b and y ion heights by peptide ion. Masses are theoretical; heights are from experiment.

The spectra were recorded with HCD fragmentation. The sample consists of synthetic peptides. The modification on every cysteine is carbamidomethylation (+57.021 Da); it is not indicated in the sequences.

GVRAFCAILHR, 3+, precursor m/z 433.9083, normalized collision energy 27
156.593;4 y2^2
157.097;1 b2
175.119;16 y1
213.135;9 y3^2
266.156;4 b5^2
269.677;8 y4^2
305.195;3 y5^2
312.178;30 y2
346.171;14 b6^2
381.689;11 b7^2
384.235;3 b4
385.211;3 y6^2
425.262;100 y3
438.231;1 b8^2
458.745;1 y7^2
494.263;1 y8^2
531.304;17 b5
538.346;42 y4
563.303;1 b10^2
572.314;8 y9^2
609.383;29 y5
691.334;15 b6
762.372;54 b7
769.414;4 y6
875.456;12 b8
988.540;2 b9

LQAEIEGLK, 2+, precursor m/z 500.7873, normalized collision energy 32
147.113;6 y1
242.150;29 b2
260.197;3 y2
280.176;1 y5^2
313.187;4 b3
317.218;21 y3
442.230;1 b4
444.245;2 y8^2
446.261;15 y4
559.345;15 y5
684.356;1 b6
688.388;14 y6
759.425;100 y7
887.483;12 y8

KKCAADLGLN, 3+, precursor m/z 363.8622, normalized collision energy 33
129.102;19 b2^2
133.061;100 y1
246.145;2 y2
257.197;3 b2
280.155;1 b5^2
337.668;10 b6^2
394.210;4 b7^2
417.228;1 b3
422.721;4 b8^2
488.265;2 b4
559.302;6 b5
674.329;10 b6
787.413;2 b7
844.435;18 b8

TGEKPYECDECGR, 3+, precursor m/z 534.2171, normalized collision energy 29
159.076;54 b2
175.119;13 y1
232.140;21 y2
392.171;46 y3
398.639;35 y6^2
403.190;26 b7^2
521.214;53 y4
593.219;34 y9^2
636.241;89 y5
676.330;93 b6
721.787;32 y11^2
750.298;100 y12^2
796.271;60 y6
805.373;52 b7
925.314;22 y7
1185.430;29 y9

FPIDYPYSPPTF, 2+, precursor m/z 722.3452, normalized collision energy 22
166.086;29 y1
267.134;3 y2
364.187;15 y3
461.239;100 y4
548.271;12 y5
636.303;15 b5
808.388;9 y7
896.419;9 b7
983.451;49 b8
1080.504;8 b9
1278.604;5 b11

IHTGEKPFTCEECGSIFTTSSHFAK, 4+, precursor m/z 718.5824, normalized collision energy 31
147.113;22 y1
183.113;3 y3^2
218.150;10 y2
226.119;9 y6^3
251.150;100 b2
338.674;3 y6^2
352.198;19 b3
365.218;15 y3
389.198;13 y7^2
409.212;3 y11^3
409.219;3 b4
439.722;17 y8^2
455.743;3 b8^2
477.219;3 b12^3
502.277;15 y4
506.267;4 b9^2
513.256;22 y9^2
538.262;11 b5
569.798;4 y10^2
586.282;6 b10^2
589.309;18 y5
641.825;3 y12^2
650.803;12 b11^2
666.357;12 b6
676.341;56 y6
715.324;29 b12^2
763.410;7 b7
777.389;73 y7
795.340;10 b13^2
823.851;19 b14^2
836.370;4 b22^3
867.367;55 b15^2
874.393;6 y23^3
878.437;98 y8
923.909;13 b16^2
1025.505;73 y9
1138.589;10 y10
1282.643;5 y12